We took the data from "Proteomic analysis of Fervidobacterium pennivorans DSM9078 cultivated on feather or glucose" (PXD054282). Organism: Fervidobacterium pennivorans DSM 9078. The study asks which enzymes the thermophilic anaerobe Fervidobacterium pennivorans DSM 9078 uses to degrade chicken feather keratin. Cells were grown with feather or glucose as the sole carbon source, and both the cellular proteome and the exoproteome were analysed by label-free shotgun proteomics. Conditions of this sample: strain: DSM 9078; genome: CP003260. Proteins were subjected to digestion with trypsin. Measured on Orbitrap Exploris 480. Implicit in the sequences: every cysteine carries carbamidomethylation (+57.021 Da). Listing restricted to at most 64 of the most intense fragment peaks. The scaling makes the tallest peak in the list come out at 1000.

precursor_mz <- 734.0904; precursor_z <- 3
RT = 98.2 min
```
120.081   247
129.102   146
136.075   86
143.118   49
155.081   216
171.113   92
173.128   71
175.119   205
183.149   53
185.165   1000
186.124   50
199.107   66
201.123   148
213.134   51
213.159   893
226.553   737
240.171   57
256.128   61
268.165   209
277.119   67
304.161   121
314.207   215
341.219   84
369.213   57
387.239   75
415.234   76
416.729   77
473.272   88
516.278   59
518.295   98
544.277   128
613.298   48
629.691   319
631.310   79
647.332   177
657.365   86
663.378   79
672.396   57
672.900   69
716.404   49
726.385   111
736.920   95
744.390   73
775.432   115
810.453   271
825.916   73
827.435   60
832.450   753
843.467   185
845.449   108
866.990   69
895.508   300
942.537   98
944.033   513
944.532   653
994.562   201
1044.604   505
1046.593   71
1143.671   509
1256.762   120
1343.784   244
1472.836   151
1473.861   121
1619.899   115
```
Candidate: LVTPGLFESIVVLGKEETIR [99%]
Mods: none
Molecular formula: C101H170N24O30
Calculated mass: 2199.2515 Da
Precursor error: -1.0 ppm
Share of listed intensity explained: 78%
Backbone bonds with an ion: 16 of 19
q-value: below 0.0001
Protein match: Glutamate--tRNA ligase (gltX, H9UC47)
Species: Fervidobacterium pennivorans
Ion assignments: 120.081 is immonium F, 143.118 is internal GL-CO, 155.081 is internal PG, 171.113 is internal GL, 173.128 is internal VT-CO, 175.119 is y(1), 185.165 is a(2), 186.124 is y(3)-H2O++, 199.107 is internal TP, 201.123 is internal VT, 213.159 is b(2), 256.128 is internal TPG, 268.165 is internal PGL, 277.119 is internal FE, 314.207 is b(3), 369.213 is internal TPGL, 415.234 is internal PGLF, 416.729 is y(7)++, 473.272 is y(8)++, 518.295 is y(4), 544.277 is internal PGLFE, 629.691 is y(17)+++, 631.310 is internal PGLFES, 647.332 is y(5), 672.396 is y(12)++, 672.900 is y(12)++ iso1, 736.920 is y(13)++, 775.432 is y(6), 810.453 is y(14)++, 832.450 is y(7), 866.990 is y(15)++, 895.508 is y(16)++, 944.033 is y(17)++, 944.532 is y(17)++ iso1, 994.562 is y(18)++, 1044.604 is y(9), 1143.671 is y(10), 1256.762 is y(11), 1343.784 is y(12), 1472.836 is y(13), 1619.899 is y(14)